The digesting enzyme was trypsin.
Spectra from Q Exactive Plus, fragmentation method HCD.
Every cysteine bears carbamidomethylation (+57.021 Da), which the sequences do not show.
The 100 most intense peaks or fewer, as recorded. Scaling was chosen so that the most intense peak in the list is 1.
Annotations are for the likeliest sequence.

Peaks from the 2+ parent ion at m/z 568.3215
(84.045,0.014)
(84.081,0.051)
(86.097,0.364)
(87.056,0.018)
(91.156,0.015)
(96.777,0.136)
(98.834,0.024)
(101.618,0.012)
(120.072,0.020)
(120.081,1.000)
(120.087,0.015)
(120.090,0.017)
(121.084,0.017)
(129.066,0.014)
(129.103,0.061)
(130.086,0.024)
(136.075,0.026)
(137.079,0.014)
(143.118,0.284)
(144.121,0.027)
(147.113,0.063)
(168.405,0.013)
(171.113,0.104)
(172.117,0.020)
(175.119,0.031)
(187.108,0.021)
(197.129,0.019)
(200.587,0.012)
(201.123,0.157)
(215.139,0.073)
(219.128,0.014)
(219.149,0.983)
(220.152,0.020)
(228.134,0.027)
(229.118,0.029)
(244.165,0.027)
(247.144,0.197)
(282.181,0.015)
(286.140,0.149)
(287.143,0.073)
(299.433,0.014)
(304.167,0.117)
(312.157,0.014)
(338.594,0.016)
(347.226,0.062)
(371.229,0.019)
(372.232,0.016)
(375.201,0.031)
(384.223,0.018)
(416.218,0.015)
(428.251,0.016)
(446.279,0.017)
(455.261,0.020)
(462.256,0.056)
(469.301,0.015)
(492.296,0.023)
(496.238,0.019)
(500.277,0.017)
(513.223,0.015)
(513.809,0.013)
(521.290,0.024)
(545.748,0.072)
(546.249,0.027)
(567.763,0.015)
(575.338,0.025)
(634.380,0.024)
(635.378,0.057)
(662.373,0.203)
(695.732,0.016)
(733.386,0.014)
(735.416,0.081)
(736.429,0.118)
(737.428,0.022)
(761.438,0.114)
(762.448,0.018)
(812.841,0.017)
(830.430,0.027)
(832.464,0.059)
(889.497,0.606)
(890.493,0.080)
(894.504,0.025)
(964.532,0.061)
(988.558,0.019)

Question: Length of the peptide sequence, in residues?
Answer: Number of residues: 11.

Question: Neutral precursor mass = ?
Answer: Neutral mass: 1134.628 Da; formula: (m/z − 1.00728) × 2.

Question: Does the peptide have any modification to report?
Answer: The answer is no.

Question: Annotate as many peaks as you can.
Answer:
m/z 147.113: y1+ +K
m/z 347.226: y3+ +SL
m/z 462.256: y4+ +D
m/z 575.338: y5+ +I
m/z 662.373: y6+ +S
m/z 761.438: y7+ +V
m/z 832.464: y8+ +A
m/z 889.497: y9+ +G
m/z 988.558: y10+ +V
m/z 247.144: b2+ +FV
m/z 304.167: b3+ +G
m/z 375.201: b4+ +A
m/z 129.103: y1-H2O+
m/z 130.086: y1-NH3+
m/z 219.149: a2+
m/z 129.066: GA internal
m/z 143.118: AV-CO internal
m/z 171.113: AV internal
m/z 187.108: VS internal
m/z 201.123: SI internal
m/z 228.134: VGA internal
m/z 229.118: ID internal
m/z 371.229: AVSI internal
m/z 84.081: Imm-K-NH3
m/z 86.097: Imm-L/I
m/z 120.081: Imm-F
m/z 121.084: Imm-F isotope
m/z 144.121: AV-CO internal isotope
m/z 172.117: AV internal isotope
m/z 220.152: a2+ isotope
m/z 890.493: y9+ isotope

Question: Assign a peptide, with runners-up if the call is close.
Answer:
1. FVGAVSIDSLK (confidence 0.99)

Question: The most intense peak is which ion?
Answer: m/z 120.081 is Imm-F: the immonium ion of phenylalanine.

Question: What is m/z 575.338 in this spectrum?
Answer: The signal at m/z 575.338 corresponds to y5+, namely the last 5 residues (IDSLK), charge 1+.